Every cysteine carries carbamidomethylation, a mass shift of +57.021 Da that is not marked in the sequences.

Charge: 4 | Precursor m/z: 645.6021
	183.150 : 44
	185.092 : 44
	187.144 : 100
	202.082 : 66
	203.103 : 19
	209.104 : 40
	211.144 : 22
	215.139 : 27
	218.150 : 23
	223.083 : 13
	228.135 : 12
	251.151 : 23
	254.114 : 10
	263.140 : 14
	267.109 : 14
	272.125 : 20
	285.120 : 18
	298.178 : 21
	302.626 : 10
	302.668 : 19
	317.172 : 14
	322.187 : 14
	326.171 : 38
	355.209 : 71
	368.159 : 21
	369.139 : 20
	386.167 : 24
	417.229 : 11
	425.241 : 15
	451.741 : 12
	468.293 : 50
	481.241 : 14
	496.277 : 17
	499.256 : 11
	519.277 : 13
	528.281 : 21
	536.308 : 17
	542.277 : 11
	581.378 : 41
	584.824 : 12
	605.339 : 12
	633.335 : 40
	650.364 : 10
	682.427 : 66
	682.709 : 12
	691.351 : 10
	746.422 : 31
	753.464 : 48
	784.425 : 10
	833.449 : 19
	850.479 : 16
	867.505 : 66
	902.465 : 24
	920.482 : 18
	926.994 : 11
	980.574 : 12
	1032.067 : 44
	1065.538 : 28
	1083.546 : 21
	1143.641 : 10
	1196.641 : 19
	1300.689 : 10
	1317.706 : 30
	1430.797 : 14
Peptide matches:
  NSTTLPLDVAHLSSYLNATLLHAK [high]
Monoisotopic mass: 2578.3755 Da
Matched intensity: 70%
Bonds covered: 15 of 23
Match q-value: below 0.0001
Source protein: Huntingtin interacting protein 1 (EmuJ_000728100, A0A068Y8Z2)
Residues: 566-589
Protein's organism: Echinococcus multilocularis
Order not shown by the fragments: N1-S2, T3-L5, P6-L7, D8-A10, A23-K24
Ions assigned:
| m/z | ion |
|---|---|
| 183.15 | internal-LP-CO |
| 185.09 | internal-TT-H2O |
| 187.14 | internal-TL-CO |
| 202.08 | b_2 |
| 203.10 | internal-TT |
| 209.10 | internal-AH |
| 211.14 | internal-LP |
| 215.14 | internal-TL |
| 218.15 | y_2 |
| 228.14 | internal-LN |
| 251.15 | internal-HL |
| 285.12 | b_3-H2O |
| 322.19 | internal-AHL |
| 326.17 | internal-PLD |
| 355.21 | y_3 |
| 386.17 | b_4-H2O |
| 425.24 | internal-PLDV |
| 468.29 | y_4 |
| 496.28 | internal-PLDVA |
| 499.26 | b_5-H2O |
| 581.38 | y_5 |
| 633.34 | internal-PLDVAH |
| 650.36 | y_12-H2O++ |
| 682.43 | y_6 |
| 753.46 | y_7 |
| 784.43 | y_14++ |
| 850.48 | y_8-NH3 |
| 867.51 | y_8 |
| 926.99 | y_17++ |
| 980.57 | y_9 |
| 1032.07 | y_19++ |
| 1143.64 | y_10 |
| 1300.69 | y_12-NH3 |
| 1317.71 | y_12 |
| 1430.80 | y_13 |

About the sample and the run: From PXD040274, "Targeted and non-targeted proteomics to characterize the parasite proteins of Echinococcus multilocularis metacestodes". Sample from Echinococcus multilocularis. Conditions of this sample: material: metacestode vesicle tissue; method: nanoLC C18, Q Exactive, data-dependent label-free. The protein sample was treated with trypsin for digestion. Spectra were acquired by HCD fragmentation.